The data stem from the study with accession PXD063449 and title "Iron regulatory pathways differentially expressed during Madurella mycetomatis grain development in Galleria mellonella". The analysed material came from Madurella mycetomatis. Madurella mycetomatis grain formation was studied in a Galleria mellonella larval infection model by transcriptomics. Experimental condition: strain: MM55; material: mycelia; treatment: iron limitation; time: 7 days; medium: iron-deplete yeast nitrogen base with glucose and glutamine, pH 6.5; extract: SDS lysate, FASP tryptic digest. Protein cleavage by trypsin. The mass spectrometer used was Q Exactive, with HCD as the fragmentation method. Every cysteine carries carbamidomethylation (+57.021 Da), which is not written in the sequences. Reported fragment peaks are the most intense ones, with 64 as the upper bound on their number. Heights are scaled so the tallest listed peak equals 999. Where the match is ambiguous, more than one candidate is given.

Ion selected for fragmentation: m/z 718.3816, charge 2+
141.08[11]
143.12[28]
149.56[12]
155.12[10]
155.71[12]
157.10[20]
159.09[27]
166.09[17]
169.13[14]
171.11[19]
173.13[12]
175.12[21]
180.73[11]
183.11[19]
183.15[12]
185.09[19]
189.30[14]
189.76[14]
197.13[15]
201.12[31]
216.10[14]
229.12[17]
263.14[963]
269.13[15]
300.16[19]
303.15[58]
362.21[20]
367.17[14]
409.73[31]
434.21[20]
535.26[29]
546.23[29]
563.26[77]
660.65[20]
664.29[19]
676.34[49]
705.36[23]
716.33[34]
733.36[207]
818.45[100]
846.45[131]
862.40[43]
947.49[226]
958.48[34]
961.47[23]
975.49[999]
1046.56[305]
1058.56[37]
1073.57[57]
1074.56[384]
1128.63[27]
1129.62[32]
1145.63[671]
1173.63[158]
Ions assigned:
LG-CO internal	143.12
y1	166.09
VP-CO internal	169.13
LG internal	171.11
VP internal	197.13
EV-CO internal	201.12
EV internal	229.12
y2	263.14
ELG internal	300.16
b2-NH3	303.15
y3	362.21
b3	434.21
a4	535.26
b4-NH3	546.23
b4	563.26
b5	676.34
b6-NH3	716.33
b6	733.36
a7	818.45
b7	846.45
a8	947.49
b8-NH3	958.48
b8	975.49
a9	1046.56
b9	1074.56
a10	1145.63
b10	1173.63
First choice: YRNELGIEVVPF
Probability correct: 99%
Could also be: none
PTMs: none | Mass error: -1.4 ppm | Matched intensity: 89% | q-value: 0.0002 | Protein match: Sulfate adenylyltransferase (MET3, A0A175WGJ7) | Species: Madurella mycetomatis